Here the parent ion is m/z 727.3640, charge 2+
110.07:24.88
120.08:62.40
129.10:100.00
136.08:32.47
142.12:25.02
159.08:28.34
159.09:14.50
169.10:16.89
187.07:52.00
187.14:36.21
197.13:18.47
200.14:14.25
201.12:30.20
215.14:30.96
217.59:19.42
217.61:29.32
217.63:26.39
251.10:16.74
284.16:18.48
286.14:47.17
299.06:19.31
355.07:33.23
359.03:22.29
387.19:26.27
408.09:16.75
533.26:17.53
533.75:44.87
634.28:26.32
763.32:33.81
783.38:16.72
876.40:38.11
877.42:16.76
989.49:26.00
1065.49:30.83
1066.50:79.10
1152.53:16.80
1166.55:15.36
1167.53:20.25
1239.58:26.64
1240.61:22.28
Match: ITSYLLEWDEGK
Probability correct: 0.90
Theoretical neutral mass: 1452.7137 Da | Intensity explained: 34% | Backbone bonds with an ion: 5 of 11 | Protein: Fibronectin type III domain-containing protein 3B (Fndc3b, Q6NWW9) | Residues: 412-423 | Organism: Mus musculus | Order not fixed by the main ion series: I1-T2, S3-Y4, W8-K12
Peaks accounted for: 129.10 [y1-H2O] | 136.08 [immonium Y] | 159.09 [immonium W] | 187.14 [a2] | 197.13 [b2-H2O] | 215.14 [b2] | 284.16 [b3-H2O] | 634.28 [y5] | 763.32 [y6] | 876.40 [y7] | 989.49 [y8] | 1239.58 [y10]

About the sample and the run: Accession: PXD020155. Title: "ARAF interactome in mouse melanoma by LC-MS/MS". Sample species: Mus musculus. Sample conditions: strain: NRAS-mutated mouse melanoma cells; material: cultured melanoma cells; medium: HAM F-12 with 10% fetal bovine serum; extract: anti-ARAF immunoprecipitation, on-bead tryptic digest. Proteolytic enzyme: trypsin. Fragmentation: HCD; instrument: Q Exactive HF-X.